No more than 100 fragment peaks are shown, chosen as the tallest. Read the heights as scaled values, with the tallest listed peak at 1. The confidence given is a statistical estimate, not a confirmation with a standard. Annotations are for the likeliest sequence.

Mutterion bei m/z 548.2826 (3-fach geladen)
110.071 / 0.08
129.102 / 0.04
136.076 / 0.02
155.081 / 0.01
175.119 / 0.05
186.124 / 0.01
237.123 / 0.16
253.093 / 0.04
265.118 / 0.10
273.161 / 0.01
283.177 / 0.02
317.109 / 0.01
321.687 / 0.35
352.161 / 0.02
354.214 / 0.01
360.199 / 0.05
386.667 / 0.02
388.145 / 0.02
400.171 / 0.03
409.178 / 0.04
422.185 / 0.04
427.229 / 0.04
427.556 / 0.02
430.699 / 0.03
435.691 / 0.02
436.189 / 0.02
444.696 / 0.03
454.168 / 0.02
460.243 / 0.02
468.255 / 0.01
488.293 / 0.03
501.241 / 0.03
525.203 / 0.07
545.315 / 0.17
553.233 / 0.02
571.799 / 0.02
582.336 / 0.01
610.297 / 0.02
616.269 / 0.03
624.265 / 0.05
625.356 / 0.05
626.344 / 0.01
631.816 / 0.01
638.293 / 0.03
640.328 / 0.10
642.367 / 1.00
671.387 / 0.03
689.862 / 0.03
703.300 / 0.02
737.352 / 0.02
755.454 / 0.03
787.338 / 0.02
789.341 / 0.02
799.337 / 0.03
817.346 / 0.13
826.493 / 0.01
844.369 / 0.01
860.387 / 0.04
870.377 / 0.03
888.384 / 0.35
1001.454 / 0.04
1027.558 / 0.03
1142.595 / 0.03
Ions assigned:
immonium H 110.071
immonium Y 136.076
internal PG 155.081
y1 175.119
internal GK 186.124
a2 237.123
internal HD 253.093
b2 265.118
y5^2+ 273.161
internal PGK 283.177
internal DSN 317.109
y6^2+ 321.687
internal VHD 352.161
internal PGKA 354.214
y3 360.199
internal DSNA 388.145
b7-18^2+ 400.171
b7^2+ 409.178
b8-18^2+ 435.691
b8^2+ 444.696
internal HDSN 454.168
y13^3+ 460.243
internal PGKAN 468.255
y4 488.293
b4 501.241
y5 545.315
y11^2+ 571.799
b5 616.269
y12-17^2+ 631.816
y12^2+ 640.328
y6 642.367
y13^2+ 689.862
b6 703.300
y7 755.454
b7-18 799.337
b7 817.346
y8 826.493
a8 860.387
b8-18 870.377
b8 888.384
y10 1027.558
y11 1142.595
First choice: TYVHDSNALPGKANR, probability 99%
Calculated monoisotopic mass: 1641.8223 Da
Bond coverage: 12 of 14
From protein: UDP-N-acetylglucosamine--N-acetylmuramyl-(pentapeptide) pyrophosphoryl-undecaprenol N-acetylglucosamine transferase (murG, B2UPW1)
Position in protein: 127-141
Organism: Akkermansia muciniphila
Observed mass: 1641.826 Da

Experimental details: Organism: Akkermansia muciniphila ATCC BAA-835. Sample conditions: strain: MucT (ATCC BAA-835); material: cells; medium: basal medium; treatment: vehicle control; time: 21 h. Digestion: trypsin. The measurements used Orbitrap Exploris 480 as the mass spectrometer and HCD for fragmentation.